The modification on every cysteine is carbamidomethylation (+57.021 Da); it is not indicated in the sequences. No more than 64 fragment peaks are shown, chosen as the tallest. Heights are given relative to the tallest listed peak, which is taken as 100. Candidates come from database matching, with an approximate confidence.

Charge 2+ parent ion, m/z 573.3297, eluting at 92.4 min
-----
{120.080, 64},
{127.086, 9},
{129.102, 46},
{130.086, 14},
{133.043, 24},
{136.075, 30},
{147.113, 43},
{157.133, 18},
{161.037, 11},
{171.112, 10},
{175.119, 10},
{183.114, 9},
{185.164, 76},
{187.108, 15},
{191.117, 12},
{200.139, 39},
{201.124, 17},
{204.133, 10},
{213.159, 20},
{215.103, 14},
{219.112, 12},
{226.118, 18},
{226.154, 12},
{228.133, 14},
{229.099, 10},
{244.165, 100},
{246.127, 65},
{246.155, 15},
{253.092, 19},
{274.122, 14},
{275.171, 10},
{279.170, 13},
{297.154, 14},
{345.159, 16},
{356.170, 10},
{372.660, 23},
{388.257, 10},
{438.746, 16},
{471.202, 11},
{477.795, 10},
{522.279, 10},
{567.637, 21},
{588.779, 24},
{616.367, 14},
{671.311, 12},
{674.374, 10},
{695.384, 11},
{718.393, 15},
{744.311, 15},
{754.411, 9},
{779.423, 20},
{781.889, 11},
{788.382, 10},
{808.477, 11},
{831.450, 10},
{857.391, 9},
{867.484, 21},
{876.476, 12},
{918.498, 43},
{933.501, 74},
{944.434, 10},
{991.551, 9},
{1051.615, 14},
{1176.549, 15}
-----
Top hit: LVGPYDILAGK
Probability: 99%
Modifications: none
Error: -3.8 ppm
Matched intensity: 31%
Measured neutral mass: 1144.645 Da
Residues the ladder does not order: L1-V2, D6-I7
Peak annotations: y1-H2O 129.102, y1-NH3 130.086, imm Y 136.075, y1 147.113, a2 185.164, y2-NH3 187.108, y2 204.133, b2 213.159, y3 275.171, y4 388.257, y8++ 438.746, y6 616.367, y7 779.423, y8 876.476, y9 933.501

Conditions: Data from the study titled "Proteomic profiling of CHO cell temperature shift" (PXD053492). The sample comes from Cricetulus griseus. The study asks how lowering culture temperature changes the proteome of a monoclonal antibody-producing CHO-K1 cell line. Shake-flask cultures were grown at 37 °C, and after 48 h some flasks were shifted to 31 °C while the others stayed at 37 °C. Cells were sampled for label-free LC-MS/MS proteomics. Protease: trypsin. Spectra from Orbitrap Eclipse, fragmentation method HCD.